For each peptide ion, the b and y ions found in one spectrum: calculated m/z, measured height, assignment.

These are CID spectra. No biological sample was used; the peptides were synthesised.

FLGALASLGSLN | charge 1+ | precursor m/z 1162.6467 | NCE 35
503.282 [0.077] "y(5)"
573.340 [0.115] "b(6)"
590.314 [0.250] "y(6)"
660.372 [0.115] "b(7)"
661.352 [0.115] "y(7)"
773.456 [0.346] "b(8)"
774.436 [0.077] "y(8)"
830.477 [0.231] "b(9)"
902.494 [0.115] "y(10)"
917.509 [0.423] "b(10)"
1015.578 [0.019] "y(11)"
1030.593 [1.000] "b(11)"

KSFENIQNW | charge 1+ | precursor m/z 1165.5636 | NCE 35
447.199 [0.060] "y(3)"
492.245 [0.180] "b(4)"
560.283 [0.030] "y(4)"
606.288 [0.130] "b(5)"
674.326 [0.150] "y(5)"
719.372 [0.890] "b(6)"
803.368 [0.040] "y(6)"
847.431 [0.770] "b(7)"
950.437 [0.080] "y(7)"
961.474 [1.000] "b(8)"
1037.469 [0.100] "y(8)"

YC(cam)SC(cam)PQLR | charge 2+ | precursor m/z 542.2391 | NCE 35
175.119 [0.020] "y(1)"
288.203 [0.020] "y(2)"
324.101 [0.350] "b(2)"
411.133 [0.050] "b(3)"
416.262 [0.010] "y(3)"
460.707 [0.130] "y(7)^2"
513.314 [0.280] "y(4)"
571.164 [0.060] "b(4)"
673.345 [0.120] "y(5)"
760.377 [1.000] "y(6)"
909.359 [0.030] "b(7)"
920.408 [0.020] "y(7)"

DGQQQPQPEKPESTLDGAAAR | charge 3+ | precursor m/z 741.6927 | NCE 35
301.114 [0.030] "b(3)"
317.193 [0.010] "y(3)"
429.173 [0.060] "b(4)"
445.252 [0.070] "y(5)"
544.273 [0.150] "y(11)^2"
557.231 [0.220] "b(5)"
560.279 [0.160] "y(6)"
568.770 [0.020] "b(10)^2"
608.320 [0.160] "y(12)^2"
654.284 [0.010] "b(6)"
673.363 [0.080] "y(7)"
681.818 [0.020] "b(12)^2"
721.368 [0.640] "y(14)^2"
725.334 [0.040] "b(13)^2"
774.410 [0.030] "y(8)"
775.858 [0.030] "b(14)^2"
782.343 [0.200] "b(7)"
785.397 [0.010] "y(15)^2"
832.400 [0.060] "b(15)^2"
833.923 [1.000] "y(16)^2"
861.442 [0.050] "y(9)"
889.913 [0.150] "b(16)^2"
897.953 [0.100] "y(17)^2"
953.943 [0.060] "b(18)^2"
961.982 [0.090] "y(18)^2"
990.485 [0.030] "y(10)"
1008.438 [0.070] "b(9)"
1024.980 [0.010] "b(20)^2"
1087.538 [0.170] "y(11)"
1136.533 [0.050] "b(10)"

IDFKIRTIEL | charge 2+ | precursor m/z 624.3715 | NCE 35
229.118 [0.030] "b(2)"
261.145 [0.020] "y(2)"
376.187 [0.020] "b(3)"
436.782 [0.040] "y(7)^2"
437.761 [0.010] "b(7)^2"
494.303 [0.040] "b(8)^2"
504.282 [0.020] "b(4)"
510.316 [1.000] "y(8)^2"
558.824 [0.230] "b(9)^2"
567.830 [0.230] "y(9)^2"
617.366 [0.020] "b(5)"
631.377 [0.120] "y(5)"
744.461 [0.330] "y(6)"
773.467 [0.030] "b(6)"
872.556 [0.100] "y(7)"
874.515 [0.040] "b(7)"
987.599 [0.110] "b(8)"
1019.625 [0.040] "y(8)"
1116.641 [0.020] "b(9)"
1134.652 [0.010] "y(9)"

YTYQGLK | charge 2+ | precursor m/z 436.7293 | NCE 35
147.113 [0.040] "y(1)"
260.197 [0.010] "y(2)"
265.118 [0.330] "b(2)"
304.674 [0.010] "y(5)^2"
317.218 [0.090] "y(3)"
428.182 [0.350] "b(3)"
445.277 [0.050] "y(4)"
556.240 [0.030] "b(4)"
608.340 [1.000] "y(5)"
709.388 [0.220] "y(6)"
726.346 [0.050] "b(6)"

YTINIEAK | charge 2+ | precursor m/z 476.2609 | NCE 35
147.113 [0.020] "y(1)"
218.150 [0.090] "y(2)"
265.118 [0.320] "b(2)"
344.205 [0.030] "y(6)^2"
347.193 [0.070] "y(3)"
394.729 [0.020] "y(7)^2"
460.277 [0.060] "y(4)"
492.245 [0.020] "b(4)"
574.320 [0.270] "y(5)"
605.329 [0.020] "b(5)"
687.404 [1.000] "y(6)"
734.372 [0.050] "b(6)"
788.451 [0.160] "y(7)"
805.409 [0.020] "b(7)"

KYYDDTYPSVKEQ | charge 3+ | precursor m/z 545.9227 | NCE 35
344.187 [1.000] "y(6)^2"
393.669 [0.010] "b(6)^2"
404.214 [0.020] "y(3)"
425.719 [0.050] "y(7)^2"
475.201 [0.120] "b(7)^2"
503.282 [0.030] "y(4)"
523.727 [0.050] "b(8)^2"
533.756 [0.070] "y(9)^2"
567.243 [0.010] "b(9)^2"
590.314 [0.070] "y(5)"
591.270 [0.020] "y(10)^2"
685.283 [0.010] "b(5)"
687.367 [0.420] "y(6)"
745.346 [0.050] "b(12)^2"
754.333 [0.010] "y(12)^2"
786.330 [0.240] "b(6)"
949.394 [0.410] "b(7)"
951.478 [0.040] "y(8)"

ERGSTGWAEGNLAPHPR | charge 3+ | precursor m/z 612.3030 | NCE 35
205.119 [0.020] "y(3)^2"
253.645 [0.120] "y(4)^2"
272.172 [0.210] "y(2)"
286.151 [0.020] "b(2)"
289.164 [0.040] "y(5)^2"
345.706 [0.020] "y(6)^2"
402.727 [0.020] "y(7)^2"
409.231 [0.090] "y(3)"
423.199 [0.070] "b(8)^2"
430.204 [0.010] "b(4)"
431.238 [0.070] "y(8)^2"
487.720 [0.060] "b(9)^2"
495.759 [0.070] "y(9)^2"
506.283 [1.000] "y(4)"
516.231 [0.030] "b(10)^2"
531.252 [0.080] "b(5)"
573.252 [0.170] "b(11)^2"
577.320 [0.760] "y(5)"
588.274 [0.050] "b(6)"
629.794 [0.290] "b(12)^2"
652.828 [0.010] "y(12)^2"
665.313 [0.110] "b(13)^2"
690.405 [0.120] "y(6)"
713.839 [0.010] "b(14)^2"
774.353 [0.160] "b(7)"
775.379 [0.080] "y(15)^2"
782.369 [0.320] "b(15)^2"
804.448 [0.080] "y(7)"
830.895 [0.030] "b(16)^2"
845.390 [0.150] "b(8)"
861.469 [0.130] "y(8)"
974.433 [0.110] "b(9)"
990.512 [0.050] "y(9)"
1031.454 [0.030] "b(10)"
1061.549 [0.010] "y(10)"
1145.497 [0.060] "b(11)"
1258.581 [0.030] "b(12)"
1329.618 [0.050] "b(13)"

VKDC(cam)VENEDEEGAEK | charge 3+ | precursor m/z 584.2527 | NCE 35
228.171 [0.110] "b(2)"
252.118 [0.030] "b(4)^2"
276.155 [0.100] "y(2)"
301.652 [0.020] "b(5)^2"
331.653 [0.020] "y(6)^2"
343.198 [0.060] "b(3)"
347.193 [0.040] "y(3)"
366.173 [0.140] "b(6)^2"
389.167 [0.100] "y(7)^2"
404.214 [0.390] "y(4)"
423.195 [0.090] "b(7)^2"
453.688 [0.050] "y(8)^2"
487.716 [0.540] "b(8)^2"
503.228 [0.130] "b(4)"
510.709 [0.450] "y(9)^2"
533.257 [0.450] "y(5)"
545.229 [0.540] "b(9)^2"
575.231 [0.260] "y(10)^2"
602.297 [0.340] "b(5)"
609.751 [0.090] "b(10)^2"
624.765 [0.070] "y(11)^2"
662.299 [0.480] "y(6)"
674.272 [0.110] "b(11)^2"
702.783 [0.020] "b(12)^2"
704.780 [0.020] "y(12)^2"
731.339 [0.420] "b(6)"
738.301 [0.090] "b(13)^2"
762.294 [0.380] "y(13)^2"
777.326 [1.000] "y(7)"
802.823 [0.100] "b(14)^2"
826.341 [0.160] "y(14)^2"
845.382 [0.150] "b(7)"
906.369 [0.190] "y(8)"
974.425 [0.090] "b(8)"
1020.412 [0.160] "y(9)"
1089.452 [0.020] "b(9)"
1149.454 [0.030] "y(10)"
1248.523 [0.020] "y(11)"

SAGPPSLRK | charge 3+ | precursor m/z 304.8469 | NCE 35
147.113 [0.010] "y(1)"
159.076 [0.120] "b(2)"
349.221 [0.040] "y(6)^2"
377.732 [1.000] "y(7)^2"
413.251 [0.090] "y(8)^2"

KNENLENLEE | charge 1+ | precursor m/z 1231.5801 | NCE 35
486.231 [0.250] "b(4)"
504.230 [0.062] "y(4)"
599.315 [0.562] "b(5)"
633.273 [0.125] "y(5)"
728.357 [0.938] "b(6)"
746.357 [0.188] "y(6)"
842.400 [0.562] "b(7)"
860.400 [0.125] "y(7)"
955.484 [1.000] "b(8)"
989.442 [0.062] "y(8)"
1084.527 [0.688] "b(9)"
1103.485 [0.562] "y(9)"

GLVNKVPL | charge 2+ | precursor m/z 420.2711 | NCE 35
171.113 [0.070] "b(2)"
229.155 [0.960] "y(2)"
270.181 [0.080] "b(3)"
328.223 [0.020] "y(3)"
335.218 [0.180] "y(6)^2"
354.724 [0.150] "b(7)^2"
384.224 [0.010] "b(4)"
456.318 [0.030] "y(4)"
512.319 [0.110] "b(5)"
570.361 [0.190] "y(5)"
611.388 [1.000] "b(6)"
669.429 [0.190] "y(6)"

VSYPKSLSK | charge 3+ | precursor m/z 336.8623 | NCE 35
187.108 [0.060] "b(2)"
217.634 [0.010] "y(4)^2"
288.163 [0.020] "b(5)^2"
330.208 [0.070] "y(6)^2"
411.740 [0.300] "y(7)^2"
434.261 [0.020] "y(4)"
447.224 [0.020] "b(4)"
455.256 [1.000] "y(8)^2"
659.409 [0.040] "y(6)"